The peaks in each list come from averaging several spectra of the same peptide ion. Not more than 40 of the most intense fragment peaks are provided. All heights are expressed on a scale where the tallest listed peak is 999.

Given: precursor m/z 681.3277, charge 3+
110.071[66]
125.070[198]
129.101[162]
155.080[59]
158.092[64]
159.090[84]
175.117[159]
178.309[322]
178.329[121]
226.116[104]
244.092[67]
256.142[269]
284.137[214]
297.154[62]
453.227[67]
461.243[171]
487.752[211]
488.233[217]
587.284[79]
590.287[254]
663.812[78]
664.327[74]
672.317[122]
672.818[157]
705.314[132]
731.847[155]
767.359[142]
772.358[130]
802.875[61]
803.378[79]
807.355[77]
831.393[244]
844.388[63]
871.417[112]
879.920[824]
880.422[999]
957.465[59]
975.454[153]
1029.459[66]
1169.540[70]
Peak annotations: [(175.117, "y(1) +R"), (461.243, "y(5)"), (590.287, "y(6) +E"), (705.314, "y(7) +D"), (487.752, "y(9)(2+) +IR"), (731.847, "y(15)(2+)"), (767.359, "y(16)(2+) +A"), (802.875, "y(17)(2+) +A"), (831.393, "y(18)(2+) +G"), (879.920, "y(19)(2+) +P"), (284.137, "b(2) +PW"), (158.092, "y(1)-NH3"), (844.388, "y(8)-NH3"), (957.465, "y(9)-NH3"), (672.317, "y(14)-H2O(2+)"), (672.818, "y(14)-NH3(2+)"), (871.417, "y(19)-NH3(2+)"), (256.142, "a(2)"), (155.080, "int(PG)"), (226.116, "int(PGA)"), (244.092, "int(GGE)"), (297.154, "int(PGAA)"), (159.090, "imm. W"), (803.378, "y(17)(2+) M+1"), (880.422, "y(19)(2+) M+1")]
Best hit: PWPGAATGSGGEIRDEGATGR
Probability: 99%
Could also be: -
Modified residues: none
Calculated mass: 2040.9613 Da
Protein's organism: Escherichia coli
Order not shown by the fragments: P1-W2, T7-E12, I13-R14, G17-G20

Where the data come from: Derived from Escherichia coli. The fragments were produced by HCD.